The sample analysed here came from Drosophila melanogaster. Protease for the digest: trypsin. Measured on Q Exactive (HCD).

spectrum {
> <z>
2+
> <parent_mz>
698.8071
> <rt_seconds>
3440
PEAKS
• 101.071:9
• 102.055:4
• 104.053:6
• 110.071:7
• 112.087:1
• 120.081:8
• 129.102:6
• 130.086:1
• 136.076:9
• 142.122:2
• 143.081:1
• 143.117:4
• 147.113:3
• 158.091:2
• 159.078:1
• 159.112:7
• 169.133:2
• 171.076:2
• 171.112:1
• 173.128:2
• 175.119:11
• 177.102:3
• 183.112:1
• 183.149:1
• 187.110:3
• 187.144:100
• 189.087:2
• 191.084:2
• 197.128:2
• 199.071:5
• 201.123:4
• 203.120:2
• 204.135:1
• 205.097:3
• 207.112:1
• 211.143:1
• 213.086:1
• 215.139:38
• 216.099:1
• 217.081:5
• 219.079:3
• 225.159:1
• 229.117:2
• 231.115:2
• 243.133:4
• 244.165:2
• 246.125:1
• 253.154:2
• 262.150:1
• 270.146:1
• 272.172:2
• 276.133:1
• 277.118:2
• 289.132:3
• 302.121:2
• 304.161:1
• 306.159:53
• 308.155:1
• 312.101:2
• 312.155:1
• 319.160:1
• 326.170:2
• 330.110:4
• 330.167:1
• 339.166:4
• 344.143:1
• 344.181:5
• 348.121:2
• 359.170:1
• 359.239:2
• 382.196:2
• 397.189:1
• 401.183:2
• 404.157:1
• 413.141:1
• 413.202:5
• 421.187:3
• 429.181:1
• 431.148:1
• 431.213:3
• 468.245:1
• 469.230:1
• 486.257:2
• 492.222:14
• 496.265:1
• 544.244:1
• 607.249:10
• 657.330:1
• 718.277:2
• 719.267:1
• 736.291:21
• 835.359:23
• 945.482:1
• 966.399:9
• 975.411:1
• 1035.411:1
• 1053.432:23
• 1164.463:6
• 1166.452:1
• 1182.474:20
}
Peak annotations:
y1 +R 175.119
y2 +M 306.159
y3 +D 421.187
y4 +A 492.222
y5 +D 607.249
y6 +E 736.291
y7 +V 835.359
y8 +M 966.399
y9 +S 1053.432
y10 +E 1182.474
b2 +TL 215.139
b3 +E 344.181
b4 +S 431.213
y1-NH3 158.091
y2-NH3 289.132
y3-NH3 404.157
y6-H2O 718.277
y6-NH3 719.267
y10-H2O 1164.463
b2-H2O 197.128
b3-H2O 326.170
b4-H2O 413.202
b5-H2O 544.244
a2 187.144
int(ES-CO) 189.087
int(SM-CO) 191.084
int(ES-H2O) 199.071
int(VE-CO) 201.123
int(MV-CO) 203.120
int(ES) 217.081
int(SM) 219.079
int(VE) 229.117
int(MV) 231.115
int(LE) 243.133
int(LES-H2O) 312.155
int(ESM-H2O) 330.110
int(LES) 330.167
int(VED) 344.143
int(ESM) 348.121
imm. E 102.055
imm. M 104.053
imm. R-NH3 112.087
Peptide: TLESMVEDADMR 99%
Cleavages seen: 10 of 11; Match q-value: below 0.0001; Protein match: Guanine nucleotide-binding protein-like 3 homolog (Ns1, Q8MT06); Organism: Drosophila melanogaster; Measured neutral mass: 1395.600 Da